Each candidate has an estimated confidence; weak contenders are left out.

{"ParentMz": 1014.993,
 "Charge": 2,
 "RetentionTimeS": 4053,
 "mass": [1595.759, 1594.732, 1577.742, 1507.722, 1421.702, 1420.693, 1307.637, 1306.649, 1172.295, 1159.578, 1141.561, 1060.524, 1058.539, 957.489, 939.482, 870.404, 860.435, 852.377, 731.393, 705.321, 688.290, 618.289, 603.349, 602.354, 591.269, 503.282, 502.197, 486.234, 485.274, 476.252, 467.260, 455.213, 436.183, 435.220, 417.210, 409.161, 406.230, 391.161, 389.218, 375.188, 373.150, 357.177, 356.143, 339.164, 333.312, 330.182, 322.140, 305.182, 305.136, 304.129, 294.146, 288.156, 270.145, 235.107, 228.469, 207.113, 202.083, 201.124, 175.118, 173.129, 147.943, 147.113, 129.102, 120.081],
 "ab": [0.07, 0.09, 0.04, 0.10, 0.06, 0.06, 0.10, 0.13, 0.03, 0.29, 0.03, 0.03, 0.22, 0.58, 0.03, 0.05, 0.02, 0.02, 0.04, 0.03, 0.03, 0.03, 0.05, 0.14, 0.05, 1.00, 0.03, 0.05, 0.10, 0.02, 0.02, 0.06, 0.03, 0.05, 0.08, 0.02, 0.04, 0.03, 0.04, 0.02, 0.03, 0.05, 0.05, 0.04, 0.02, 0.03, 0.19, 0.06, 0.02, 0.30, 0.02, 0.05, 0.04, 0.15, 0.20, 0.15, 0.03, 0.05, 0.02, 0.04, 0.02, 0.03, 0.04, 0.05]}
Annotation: 120.081 is immonium F; 129.102 is y1-H2O; 147.113 is y1; 173.129 is internal SL-CO; 201.124 is internal SL; 202.083 is internal SN; 207.113 is a2; 235.107 is b2; 288.156 is y3-NH3; 294.146 is a3; 304.129 is b3-H2O; 305.182 is y3; 322.140 is b3; 356.143 is internal PEE; 357.177 is internal PTGT; 375.188 is internal SLSS; 406.230 is y4; 417.210 is b4-H2O; 435.220 is b4; 436.183 is internal SSNF; 455.213 is internal PEEV; 485.274 is y5-H2O; 503.282 is y5; 591.269 is b6-H2O; 602.354 is y6; 705.321 is b7-H2O; 731.393 is y7; 852.377 is b8-H2O; 860.435 is y8; 870.404 is b8; 939.482 is y9-H2O; 957.489 is y9; 1058.539 is y10; 1141.561 is y11-H2O; 1159.578 is y11; 1306.649 is y12; 1420.693 is y13; 1421.702 is y13 M+1; 1507.722 is y14; 1577.742 is y15-NH3
Peptide call: SFSLSSNFTTPEEVPTGTK
Confidence: high
Chemical formula: C89H137N21O33
Theoretical neutral mass: 2027.9688 Da
Explained intensity: 81%
From protein: Zinc finger protein with KRAB and SCAN domains 1 (ZKSCAN1, P17029)
Location: 357-375
Species: Homo sapiens
Neutral mass: 2027.971 Da
Order not shown by the fragments: S1-F2, G17-T18

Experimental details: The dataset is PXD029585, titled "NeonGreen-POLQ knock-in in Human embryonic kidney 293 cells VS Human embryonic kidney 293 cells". Origin (species): Homo sapiens. Experimental condition: strain: HEK-293T; material: nuclear extract; extract: mNeonGreen-Trap immunoprecipitation. The protease here was trypsin. The measurements used Orbitrap Exploris 480 as the mass spectrometer and HCD for fragmentation.